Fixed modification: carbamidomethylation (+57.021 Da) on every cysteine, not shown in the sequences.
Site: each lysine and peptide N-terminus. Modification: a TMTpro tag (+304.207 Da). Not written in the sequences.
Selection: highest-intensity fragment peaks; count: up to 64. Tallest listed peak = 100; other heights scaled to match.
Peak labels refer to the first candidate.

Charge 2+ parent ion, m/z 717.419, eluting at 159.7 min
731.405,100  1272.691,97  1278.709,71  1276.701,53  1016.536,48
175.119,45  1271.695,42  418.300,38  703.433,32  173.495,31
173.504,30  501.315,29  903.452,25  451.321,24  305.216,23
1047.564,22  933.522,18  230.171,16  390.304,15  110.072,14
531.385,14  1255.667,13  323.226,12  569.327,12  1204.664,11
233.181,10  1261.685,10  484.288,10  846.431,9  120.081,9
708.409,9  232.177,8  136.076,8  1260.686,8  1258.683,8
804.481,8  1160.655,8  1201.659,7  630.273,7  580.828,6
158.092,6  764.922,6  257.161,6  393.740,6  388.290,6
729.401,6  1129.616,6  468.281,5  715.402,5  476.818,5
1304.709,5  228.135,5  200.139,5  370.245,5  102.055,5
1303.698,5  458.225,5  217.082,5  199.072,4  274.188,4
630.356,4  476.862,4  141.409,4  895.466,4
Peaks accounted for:
| m/z | ion |
|---|---|
| 102.055 | imm(E) |
| 158.092 | y1-NH3 |
| 175.119 | y1 |
| 199.072 | int N[Deamidated]T-H2O |
| 200.139 | int NL-CO |
| 217.082 | int N[Deamidated]T |
| 228.135 | int NL |
| 257.161 | y2-NH3 |
| 274.188 | y2 |
| 305.216 | intact tag |
| 370.245 | y3-NH3 |
| 390.304 | a1 |
| 418.300 | b1 |
| 458.225 | int TENL |
| 484.288 | y4-NH3 |
| 501.315 | y4 |
| 531.385 | b2 |
| 630.356 | y5 |
| 703.433 | b4 |
| 708.409 | parent-H2O^2 |
| 731.405 | y6 |
| 804.481 | b5 |
| 846.431 | y7 |
| 903.452 | y8 |
| 933.522 | b6 |
| 1016.536 | y9 |
| 1047.564 | b7 |
| 1160.655 | b8 |
Putative peptide: IIGN[Deamidated]TENLVR (secure)
Modifications: deamidation on N4; Monoisotopic mass: 1432.8210 Da; Intensity explained: 47%; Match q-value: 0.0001; Taxon: Mus musculus; Neutral mass: 1432.823 Da; Residues whose order the peaks leave open: none

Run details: The sample material stems from Mus musculus. Protease used: trypsin. How were the spectra acquired? On Orbitrap Fusion, using HCD.